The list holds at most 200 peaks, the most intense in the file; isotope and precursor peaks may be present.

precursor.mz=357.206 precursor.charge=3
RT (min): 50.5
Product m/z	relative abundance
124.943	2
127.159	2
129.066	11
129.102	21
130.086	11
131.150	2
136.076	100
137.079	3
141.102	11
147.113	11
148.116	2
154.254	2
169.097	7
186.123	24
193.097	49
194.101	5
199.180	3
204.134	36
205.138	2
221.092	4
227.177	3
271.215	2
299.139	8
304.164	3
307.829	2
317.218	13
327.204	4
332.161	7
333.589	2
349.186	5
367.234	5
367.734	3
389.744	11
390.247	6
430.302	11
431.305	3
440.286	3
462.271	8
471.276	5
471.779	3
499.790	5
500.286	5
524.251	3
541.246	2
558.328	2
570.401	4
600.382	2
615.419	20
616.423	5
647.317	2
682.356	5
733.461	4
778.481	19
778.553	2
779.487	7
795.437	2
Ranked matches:
  AGYYK[Carbamidomethyl]LLGK 0.90
Calculated monoisotopic mass: 1068.5968 Da
Matched intensity: 81%
Cleavages seen: 8 of 8
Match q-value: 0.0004
From protein: Large ribosomal subunit protein uL15 (LOC113508582, A0A7E5X521)
Organism: Trichoplusia ni
Measured neutral mass: 1068.596 Da
Fragment matches:
y1: 147.113
y2: 204.134
y3: 317.218
y4: 430.302
y5: 615.419
y6: 778.481
y6++: 389.744
y7++: 471.276
y8++: 499.790
b2: 129.066
y1-H2O: 129.102
y1-NH3: 130.086
y2-H2O: 186.123
int GY-CO: 193.097
int LL-CO: 199.180
int GY: 221.092
int LL: 227.177
int YK[Carbamidomethyl]: 349.186
int YK[Carbamidomethyl]L: 462.271
immonium Y: 136.076
immonium Y isotope: 137.079
y1 isotope: 148.116
int GY-CO isotope: 194.101
y2 isotope: 205.138
y6++ isotope: 390.247
y4 isotope: 431.305
y7++ isotope: 471.779
y8++ isotope: 500.286
y5 isotope: 616.423
y6 isotope: 779.487

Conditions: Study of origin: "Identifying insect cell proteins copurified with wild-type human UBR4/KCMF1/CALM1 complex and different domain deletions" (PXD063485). The analysed material came from Trichoplusia ni. Experimental condition: strain: High Five cells; material: purified recombinant human UBR4/KCMF1/CALM1 complex with copurified insect proteins; extract: HisTrap affinity and size-exclusion purification. The peptides result from digestion with trypsin. Recorded with HCD fragmentation (instrument: Orbitrap Exploris 480).